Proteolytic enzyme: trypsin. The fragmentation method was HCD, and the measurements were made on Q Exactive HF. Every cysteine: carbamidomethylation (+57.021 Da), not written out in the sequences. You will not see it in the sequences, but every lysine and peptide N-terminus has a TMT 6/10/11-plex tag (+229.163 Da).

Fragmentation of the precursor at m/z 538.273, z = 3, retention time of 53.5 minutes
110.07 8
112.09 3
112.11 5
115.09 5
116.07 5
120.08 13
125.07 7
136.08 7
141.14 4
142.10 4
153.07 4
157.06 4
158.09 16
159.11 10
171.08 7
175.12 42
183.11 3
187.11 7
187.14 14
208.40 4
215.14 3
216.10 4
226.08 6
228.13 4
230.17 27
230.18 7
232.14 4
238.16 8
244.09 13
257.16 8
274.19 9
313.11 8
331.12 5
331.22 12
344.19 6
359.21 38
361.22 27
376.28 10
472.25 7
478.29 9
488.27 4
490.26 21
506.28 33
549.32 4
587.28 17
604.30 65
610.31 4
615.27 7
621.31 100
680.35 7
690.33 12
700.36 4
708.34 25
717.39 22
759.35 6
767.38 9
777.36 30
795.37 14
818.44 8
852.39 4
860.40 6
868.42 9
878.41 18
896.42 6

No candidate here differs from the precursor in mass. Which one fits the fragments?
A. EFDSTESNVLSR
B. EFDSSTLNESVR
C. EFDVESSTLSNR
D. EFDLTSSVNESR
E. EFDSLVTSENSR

EFDSSTLNESVR, listed as B. The counts of b and y ions that match are 5 for A, 13 for B, 4 for C, 5 for D and 5 for E.

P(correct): 0.99
Identified fragments: 112.09 (imm(R-17)); 120.08 (imm(F)); 158.09 (y1-17); 159.11 (int. SV-28); 175.12 (y1); 187.11 (int. SV); 187.14 (int. TL-28); 215.14 (int. TL); 216.10 (int. NE-28); 226.08 (int. NE-18); 228.13 (int. LN); 230.17 (tag ion); 244.09 (int. NE); 257.16 (y2-17); 274.19 (y2); 313.11 (int. NES-18); 331.12 (int. NES); 331.22 (a1); 344.19 (y3-17); 359.21 (b1); 361.22 (y3); 472.25 (y4-18); 478.29 (a2); 488.27 (b2-18); 490.26 (y4); 506.28 (b2); 587.28 (y5-17); 604.30 (y5); 621.31 (b3); 680.35 (a4); 690.33 (b4-18); 700.36 (y6-17); 708.34 (b4); 717.39 (y6); 767.38 (a5); 777.36 (b5-18); 795.37 (b5); 818.44 (y7); 868.42 (a6); 878.41 (b6-18); 896.42 (b6)